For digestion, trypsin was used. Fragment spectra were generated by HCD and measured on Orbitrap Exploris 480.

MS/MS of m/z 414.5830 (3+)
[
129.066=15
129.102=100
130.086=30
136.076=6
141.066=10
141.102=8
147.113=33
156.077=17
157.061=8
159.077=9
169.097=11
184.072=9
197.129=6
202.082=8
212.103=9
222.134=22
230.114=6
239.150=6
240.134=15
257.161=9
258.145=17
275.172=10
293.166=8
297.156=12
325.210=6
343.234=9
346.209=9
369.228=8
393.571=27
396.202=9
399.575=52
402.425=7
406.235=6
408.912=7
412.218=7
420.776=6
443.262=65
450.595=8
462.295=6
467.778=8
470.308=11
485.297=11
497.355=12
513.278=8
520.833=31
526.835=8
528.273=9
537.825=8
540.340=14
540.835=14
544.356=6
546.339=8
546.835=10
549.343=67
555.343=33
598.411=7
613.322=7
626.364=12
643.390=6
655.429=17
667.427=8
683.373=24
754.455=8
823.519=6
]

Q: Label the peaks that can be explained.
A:
  129.102 y1-H2O+
  130.086 y1-NH3+
  147.113 y1+
  184.072 b2-H2O+
  202.082 b2+
  222.134 y4++
  257.161 y2-H2O+
  258.145 y2-NH3+
  275.172 y2+
  297.156 internal PAQ
  346.209 y3+
  420.776 y7++
  443.262 y4+
  470.308 y8++
  497.355 internal VRLK
  520.833 y9++
  540.340 y10-H2O++
  540.835 y10-NH3++
  549.343 y10++
  823.519 y7-NH3+

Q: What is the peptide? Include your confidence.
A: [Carbamidomethyl]-SGTVRLKPAQK (prob. 0.85)